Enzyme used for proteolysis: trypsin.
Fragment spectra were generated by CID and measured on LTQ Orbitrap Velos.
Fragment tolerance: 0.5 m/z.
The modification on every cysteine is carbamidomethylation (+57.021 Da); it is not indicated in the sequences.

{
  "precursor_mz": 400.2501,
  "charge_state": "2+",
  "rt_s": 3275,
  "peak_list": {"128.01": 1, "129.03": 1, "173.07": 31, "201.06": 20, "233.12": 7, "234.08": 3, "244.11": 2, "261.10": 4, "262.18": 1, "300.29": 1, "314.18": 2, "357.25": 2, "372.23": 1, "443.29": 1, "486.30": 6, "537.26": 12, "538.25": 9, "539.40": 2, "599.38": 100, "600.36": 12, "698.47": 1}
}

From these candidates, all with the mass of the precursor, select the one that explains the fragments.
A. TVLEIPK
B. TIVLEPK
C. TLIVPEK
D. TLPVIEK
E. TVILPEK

Answer: A

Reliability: 99%
Ions assigned:
- a2, 173.07
- b2, 201.06
- y2, 244.11
- b3, 314.18
- y3, 357.25
- b4, 443.29
- y4, 486.30
- y5, 599.38
- y5 isotope, 600.36